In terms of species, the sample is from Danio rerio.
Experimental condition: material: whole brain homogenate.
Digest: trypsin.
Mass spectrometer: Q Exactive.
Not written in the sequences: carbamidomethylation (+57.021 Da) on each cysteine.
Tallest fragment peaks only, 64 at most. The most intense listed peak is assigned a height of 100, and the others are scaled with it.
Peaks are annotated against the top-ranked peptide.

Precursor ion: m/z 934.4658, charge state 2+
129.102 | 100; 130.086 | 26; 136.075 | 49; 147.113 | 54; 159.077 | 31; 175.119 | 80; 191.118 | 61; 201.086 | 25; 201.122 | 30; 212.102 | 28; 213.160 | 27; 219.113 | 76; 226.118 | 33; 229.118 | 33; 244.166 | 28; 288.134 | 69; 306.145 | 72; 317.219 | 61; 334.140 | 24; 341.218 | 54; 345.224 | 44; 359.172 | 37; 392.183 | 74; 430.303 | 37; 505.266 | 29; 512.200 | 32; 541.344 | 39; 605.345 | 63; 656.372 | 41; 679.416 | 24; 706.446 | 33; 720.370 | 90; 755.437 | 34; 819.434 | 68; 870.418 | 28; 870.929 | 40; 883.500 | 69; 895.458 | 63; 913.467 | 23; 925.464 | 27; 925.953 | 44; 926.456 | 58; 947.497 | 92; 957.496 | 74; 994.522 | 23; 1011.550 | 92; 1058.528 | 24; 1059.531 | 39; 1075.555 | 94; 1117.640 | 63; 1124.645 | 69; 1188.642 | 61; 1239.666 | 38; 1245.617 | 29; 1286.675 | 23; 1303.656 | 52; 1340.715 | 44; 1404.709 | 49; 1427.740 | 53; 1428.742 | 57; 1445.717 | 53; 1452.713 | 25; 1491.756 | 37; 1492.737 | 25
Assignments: 175.119 y1 | 191.118 a2 | 219.113 b2 | 288.134 b3-H2O | 306.145 b3 | 345.224 y3 | 359.172 b4-H2O | 541.344 y5-CH4SO | 605.345 y5 | 656.372 y6-CH4SO | 720.370 y6 | 755.437 y7-CH4SO | 819.434 y7 | 883.500 y8-CH4SO | 925.464 precursor-H2O^2 | 925.953 precursor-NH3^2 | 926.456 precursor-NH3^2 13C | 947.497 y8 | 1058.528 y9-NH3 | 1075.555 y9 | 1124.645 y10-CH4SO | 1188.642 y10 | 1239.666 y11-CH4SO | 1303.656 y11 | 1340.715 y12-CH4SO | 1404.709 y12 | 1427.740 y13-CH4SO | 1428.742 y13-CH4SO 13C | 1491.756 y13
Best match: FASASTDLQQVDLM[Oxidation]GIR (prob. 0.99)
Modified residues: oxidation on M14
Elemental formula: C79H130N22O28S
Calculated monoisotopic mass: 1866.9146 Da
Precursor error: +1.3 ppm
Matched intensity: 53%
Bond coverage: 13 of 16
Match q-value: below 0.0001
Organism: Danio rerio
Precursor neutral mass: 1866.917 Da
Residues whose order the peaks leave open: F1-A2, L13-M14, G15-I16